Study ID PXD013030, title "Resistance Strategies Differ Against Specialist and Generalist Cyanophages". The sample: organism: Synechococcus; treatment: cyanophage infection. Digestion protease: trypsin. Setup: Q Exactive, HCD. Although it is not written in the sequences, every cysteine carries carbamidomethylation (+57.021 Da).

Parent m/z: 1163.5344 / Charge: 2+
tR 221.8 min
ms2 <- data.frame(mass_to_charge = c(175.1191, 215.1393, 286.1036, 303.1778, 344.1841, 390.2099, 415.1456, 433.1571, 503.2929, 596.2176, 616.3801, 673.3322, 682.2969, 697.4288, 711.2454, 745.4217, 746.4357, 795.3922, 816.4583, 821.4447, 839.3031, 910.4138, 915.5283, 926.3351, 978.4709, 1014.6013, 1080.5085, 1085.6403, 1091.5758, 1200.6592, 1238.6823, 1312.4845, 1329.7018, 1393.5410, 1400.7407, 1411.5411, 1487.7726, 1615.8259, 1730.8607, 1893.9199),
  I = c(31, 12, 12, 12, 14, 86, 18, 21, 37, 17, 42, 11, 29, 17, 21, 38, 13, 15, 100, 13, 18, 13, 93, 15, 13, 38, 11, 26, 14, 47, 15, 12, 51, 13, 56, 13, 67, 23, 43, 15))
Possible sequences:
* N[Deamidated]STEYDQSAEDAVVAELISQR, probability 0.98
PTMs: deamidation on N1; Formula: C96H152N26O41; Monoisotopic mass: 2325.0608 Da; Bonds covered: 17 of 20; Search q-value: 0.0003; Neutral mass: 2325.054 Da
Fragment assignments: 816.46 is y7 | 915.53 is y8 | 390.21 is y3 | 1487.77 is y14 | 1400.74 is y13 | 1329.70 is y12 | 1200.66 is y11 | 1730.86 is y16 | 616.38 is y5 | 745.42 is y6 | 1014.60 is y9 | 503.29 is y4 | 175.12 is y1 | 1085.64 is y10 | 1615.83 is y15 | 433.16 is b4 | 711.25 is b6 | 415.15 is b4-H2O | 839.30 is b7 | 596.22 is b5 | 926.34 is b8 | 1893.92 is y17 | 1411.54 is b13 | 1393.54 is b13-H2O | 286.10 is b3-H2O | 303.18 is y2 | 1312.48 is b12